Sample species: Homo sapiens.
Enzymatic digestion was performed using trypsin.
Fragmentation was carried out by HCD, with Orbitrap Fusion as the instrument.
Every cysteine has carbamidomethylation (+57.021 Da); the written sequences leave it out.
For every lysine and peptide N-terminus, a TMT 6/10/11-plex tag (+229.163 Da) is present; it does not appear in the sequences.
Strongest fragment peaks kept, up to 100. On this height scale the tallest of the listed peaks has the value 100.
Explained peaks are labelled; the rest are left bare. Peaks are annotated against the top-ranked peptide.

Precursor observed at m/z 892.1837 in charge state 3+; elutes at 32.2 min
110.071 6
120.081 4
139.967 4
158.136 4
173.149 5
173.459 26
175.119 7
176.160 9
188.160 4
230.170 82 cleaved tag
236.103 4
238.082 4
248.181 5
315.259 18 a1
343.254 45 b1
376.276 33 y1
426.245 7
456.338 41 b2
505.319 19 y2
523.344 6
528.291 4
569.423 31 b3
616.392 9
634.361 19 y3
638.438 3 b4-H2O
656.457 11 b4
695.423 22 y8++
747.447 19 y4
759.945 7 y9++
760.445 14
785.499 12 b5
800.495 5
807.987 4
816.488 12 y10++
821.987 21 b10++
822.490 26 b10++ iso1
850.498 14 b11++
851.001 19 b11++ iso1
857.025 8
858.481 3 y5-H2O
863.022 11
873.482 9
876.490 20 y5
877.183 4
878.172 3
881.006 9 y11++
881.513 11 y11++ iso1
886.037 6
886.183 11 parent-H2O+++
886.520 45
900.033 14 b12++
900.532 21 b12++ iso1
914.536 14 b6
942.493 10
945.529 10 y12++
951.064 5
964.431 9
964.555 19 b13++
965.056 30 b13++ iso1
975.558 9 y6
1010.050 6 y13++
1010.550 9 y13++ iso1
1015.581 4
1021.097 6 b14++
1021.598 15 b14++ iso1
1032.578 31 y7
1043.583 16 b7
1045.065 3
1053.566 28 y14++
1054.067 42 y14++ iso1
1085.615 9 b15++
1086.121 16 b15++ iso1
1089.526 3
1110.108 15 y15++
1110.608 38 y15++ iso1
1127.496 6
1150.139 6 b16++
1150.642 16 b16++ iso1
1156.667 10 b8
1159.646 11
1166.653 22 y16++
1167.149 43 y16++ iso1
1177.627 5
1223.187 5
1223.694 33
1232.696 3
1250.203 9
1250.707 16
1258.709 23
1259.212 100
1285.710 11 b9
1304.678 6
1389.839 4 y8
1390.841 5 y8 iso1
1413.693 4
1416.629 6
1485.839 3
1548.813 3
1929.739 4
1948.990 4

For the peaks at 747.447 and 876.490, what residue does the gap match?
A residue mass of 129.043, that of glutamate (E), matches the observed gap of 129.043.

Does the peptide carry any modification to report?
No modifications to list.

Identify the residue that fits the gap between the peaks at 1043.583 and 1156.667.
The residue mass of leucine or isoleucine (L/I) is 113.084, which matches the gap of 113.084.

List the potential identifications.
LLLSEEEIEKGVEIEEK 99%

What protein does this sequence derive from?
Phosphopantothenate--cysteine ligase (PPCS, Q9HAB8), residues 278 to 294.

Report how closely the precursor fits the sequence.
The expected m/z is 892.1838, making the error -0.1 ppm.

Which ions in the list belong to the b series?
b1, b2, b3, b4, b5, b6, b7, b8, b9, b10, b11, b12, b13, b14, b15 and b16.

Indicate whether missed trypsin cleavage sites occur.
Yes, 1; the enzyme did not cut after K10.